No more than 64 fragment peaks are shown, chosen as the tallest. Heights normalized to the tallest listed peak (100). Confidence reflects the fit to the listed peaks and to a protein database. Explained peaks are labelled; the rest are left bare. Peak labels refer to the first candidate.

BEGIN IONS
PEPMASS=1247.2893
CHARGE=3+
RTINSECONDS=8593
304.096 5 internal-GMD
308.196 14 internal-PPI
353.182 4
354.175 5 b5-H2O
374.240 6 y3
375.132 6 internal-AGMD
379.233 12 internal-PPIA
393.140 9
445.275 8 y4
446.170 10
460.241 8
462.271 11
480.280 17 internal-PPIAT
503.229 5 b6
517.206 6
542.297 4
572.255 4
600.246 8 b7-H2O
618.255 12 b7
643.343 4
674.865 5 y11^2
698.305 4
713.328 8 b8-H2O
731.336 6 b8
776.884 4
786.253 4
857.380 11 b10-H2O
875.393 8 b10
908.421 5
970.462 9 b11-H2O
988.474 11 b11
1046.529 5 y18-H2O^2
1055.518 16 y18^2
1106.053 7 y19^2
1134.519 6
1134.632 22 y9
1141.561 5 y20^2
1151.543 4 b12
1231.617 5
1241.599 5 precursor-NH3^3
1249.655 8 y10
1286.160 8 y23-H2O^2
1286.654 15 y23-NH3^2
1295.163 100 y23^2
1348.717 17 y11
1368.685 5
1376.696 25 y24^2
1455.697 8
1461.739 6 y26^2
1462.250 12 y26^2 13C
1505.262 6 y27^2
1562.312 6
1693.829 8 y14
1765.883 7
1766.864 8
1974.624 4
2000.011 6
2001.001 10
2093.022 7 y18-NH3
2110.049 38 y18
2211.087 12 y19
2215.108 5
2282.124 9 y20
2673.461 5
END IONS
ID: TAAAGMDLSGIYPPIATPFTATEDVDYQRLEANLK (90%)
Modified residues: none | Formula: C166H259N41O55S | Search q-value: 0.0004 | From protein: 4-hydroxy-2-oxoglutarate aldolase, mitochondrial (HOGA1, A0A671WT36) | Precursor neutral mass: 3738.846 Da | Peptide ends: one end was not made by the enzyme

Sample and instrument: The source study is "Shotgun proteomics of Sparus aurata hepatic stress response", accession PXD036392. The analysed material came from Sparus aurata. Proteins were digested with trypsin. MS used: Q Exactive.